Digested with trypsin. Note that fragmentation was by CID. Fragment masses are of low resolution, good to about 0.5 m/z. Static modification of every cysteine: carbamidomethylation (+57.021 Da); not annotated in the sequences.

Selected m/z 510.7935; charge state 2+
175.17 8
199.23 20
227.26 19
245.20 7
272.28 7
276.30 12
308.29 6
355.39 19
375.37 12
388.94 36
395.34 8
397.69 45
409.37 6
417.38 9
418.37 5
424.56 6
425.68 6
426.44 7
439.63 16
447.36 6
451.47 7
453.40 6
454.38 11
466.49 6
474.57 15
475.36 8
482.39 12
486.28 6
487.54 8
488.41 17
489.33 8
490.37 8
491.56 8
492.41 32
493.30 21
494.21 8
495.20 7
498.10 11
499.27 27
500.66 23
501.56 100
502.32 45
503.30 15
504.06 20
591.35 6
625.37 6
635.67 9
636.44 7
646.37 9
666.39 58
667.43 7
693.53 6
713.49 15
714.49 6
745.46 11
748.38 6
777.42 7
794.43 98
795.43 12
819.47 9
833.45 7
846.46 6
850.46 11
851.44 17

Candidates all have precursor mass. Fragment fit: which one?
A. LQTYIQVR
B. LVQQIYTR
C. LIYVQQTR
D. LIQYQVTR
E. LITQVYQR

Candidate D: LIQYQVTR. Matched ions (b and y): 3 for A, 6 for B, 9 for C, 13 for D and 8 for E.

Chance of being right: 0.99
Marked peaks: p-H2O 2+ = 501.56 | y6 = 794.43 | y5 = 666.39 | y6 2+ = 397.69 | y6-H2O 2+ = 388.94 | a2 = 199.23 | b2 = 227.26 | b3 = 355.39 | y2 = 276.30 | y6 iso1 = 795.43 | y3 = 375.37 | y7 2+ = 454.38 | b6 = 745.46 | b5 = 646.37 | y1 = 175.17 | y6-NH3 = 777.42 | y5 iso1 = 667.43 | y4-NH3 = 486.28 | b7 = 846.46